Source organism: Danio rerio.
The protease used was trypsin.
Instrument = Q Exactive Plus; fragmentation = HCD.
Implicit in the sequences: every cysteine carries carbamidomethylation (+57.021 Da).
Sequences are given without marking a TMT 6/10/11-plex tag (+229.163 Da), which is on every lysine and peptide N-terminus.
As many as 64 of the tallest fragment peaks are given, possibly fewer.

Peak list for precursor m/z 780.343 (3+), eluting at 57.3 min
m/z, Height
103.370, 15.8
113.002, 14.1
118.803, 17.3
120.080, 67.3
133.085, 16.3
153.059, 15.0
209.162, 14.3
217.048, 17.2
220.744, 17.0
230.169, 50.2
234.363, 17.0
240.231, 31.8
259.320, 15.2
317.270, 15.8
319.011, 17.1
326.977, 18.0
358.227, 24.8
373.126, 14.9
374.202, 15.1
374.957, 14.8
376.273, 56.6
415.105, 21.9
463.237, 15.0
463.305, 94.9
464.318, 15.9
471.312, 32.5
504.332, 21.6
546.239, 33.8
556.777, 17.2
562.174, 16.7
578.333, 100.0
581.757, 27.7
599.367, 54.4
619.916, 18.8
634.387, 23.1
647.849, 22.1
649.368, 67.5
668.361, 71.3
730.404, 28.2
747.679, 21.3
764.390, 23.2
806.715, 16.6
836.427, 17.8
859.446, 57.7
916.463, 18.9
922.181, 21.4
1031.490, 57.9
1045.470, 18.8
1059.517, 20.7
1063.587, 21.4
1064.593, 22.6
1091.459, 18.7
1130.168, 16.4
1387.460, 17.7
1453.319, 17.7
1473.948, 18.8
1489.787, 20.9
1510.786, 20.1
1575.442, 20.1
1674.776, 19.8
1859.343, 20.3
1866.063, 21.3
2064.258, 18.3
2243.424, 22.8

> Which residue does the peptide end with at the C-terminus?
Lysine [K].

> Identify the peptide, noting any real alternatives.
QLQMEGDFS[Phospho]DDDADSK
How sure: 0.99

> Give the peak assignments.
120.080 immonium F; 230.169 whole tag; 358.227 b1; 376.273 y1; 463.305 y2; 471.312 b2; 578.333 y3; 599.367 b3; 649.368 y4; 730.404 b4; 747.679 precursor-H3PO4(3+); 764.390 y5; 859.446 b5; 916.463 b6; 1031.490 b7

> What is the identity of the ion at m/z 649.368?
What appears at m/z 649.368 is y4, namely the last 4 residues (ADSK), charge 1+.